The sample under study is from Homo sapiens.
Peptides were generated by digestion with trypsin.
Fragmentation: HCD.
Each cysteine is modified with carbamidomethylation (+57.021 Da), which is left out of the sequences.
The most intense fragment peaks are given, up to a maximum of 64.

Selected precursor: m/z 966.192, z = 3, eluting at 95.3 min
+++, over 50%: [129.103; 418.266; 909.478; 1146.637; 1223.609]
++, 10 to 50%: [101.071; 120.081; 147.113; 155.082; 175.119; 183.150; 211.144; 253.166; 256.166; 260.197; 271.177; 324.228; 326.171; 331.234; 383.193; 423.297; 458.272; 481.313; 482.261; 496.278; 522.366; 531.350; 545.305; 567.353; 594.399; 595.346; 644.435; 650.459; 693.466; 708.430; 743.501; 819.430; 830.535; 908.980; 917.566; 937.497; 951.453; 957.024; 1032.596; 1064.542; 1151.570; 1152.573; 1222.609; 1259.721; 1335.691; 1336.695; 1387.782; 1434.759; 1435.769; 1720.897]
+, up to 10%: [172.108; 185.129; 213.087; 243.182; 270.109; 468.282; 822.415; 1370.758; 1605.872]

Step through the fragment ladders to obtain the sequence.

Given a precursor m/z of 966.192 and a charge of 3+, the neutral mass equals 2895.554 Da.

The y-ion series, read from the C-terminus, with a start of 19.018 (water plus a proton):
y1 147.113: +128.095 = K
y2 260.197: +113.084 = L/I
y3 331.234: +71.037 = A
y4 418.266: +87.032 = S
y5 531.350: +113.084 = L/I
y6 644.435: +113.085 = L/I
y7 743.501: +99.066 = V
y8 830.535: +87.034 = S
y9 917.566: +87.031 = S
y10 1032.596: +115.030 = D
y11 1146.637: +114.041 = N
y12 1259.721: +113.084 = L/I
y13 1387.782: +128.061 = Q
Interval from the last y ion to the full peptide (MH+): 1508.78 = a gap, not read here

The b series goes from the N-terminus, and its starting value is a proton (1.007):
b1 172.108: +171.101 = K with the terminal +43.01
b2 271.177: +99.069 = V
b4 481.313: +210.136 = maybe L/I + P; order not shown
b5 594.399: +113.086 = L/I
b6 693.466: +99.067 = V

Joining the ladders at b 693.466 and y 1387.782: 816.32 = a gap, not read here

Putting the steps together: [+43.0058]-KV(210.136 Da)LV(816.32 Da)QLNDSSVLLSALK. This is not a full sequence. Any L could be I.

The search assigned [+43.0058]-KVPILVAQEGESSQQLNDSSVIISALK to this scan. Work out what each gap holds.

The gap of 210.136 is PI, calculated 210.137.
The gap of 816.32 is AQEGESSQ, calculated 816.325.
Whole peptide: calculated 2895.555 Da, measured 2895.554.

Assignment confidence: very high, 99%
Fragment matches: 1146.64 -> y11; 418.27 -> y4; 129.10 -> y1-H2O; 693.47 -> b6; 271.18 -> b2; 1259.72 -> y12; 531.35 -> y5; 1032.60 -> y10; 644.44 -> y6; 594.40 -> b5; 917.57 -> y9; 481.31 -> b4; 423.30 -> int VPIL; 253.17 -> b2-H2O; 830.54 -> y8; 147.11 -> y1; 324.23 -> int PIL; 260.20 -> y2; 1387.78 -> y13; 101.07 -> immonium Q; 331.23 -> y3; 743.50 -> y7; 819.43 -> b15^2+; 172.11 -> b1; 243.18 -> a2; 1370.76 -> y13-NH3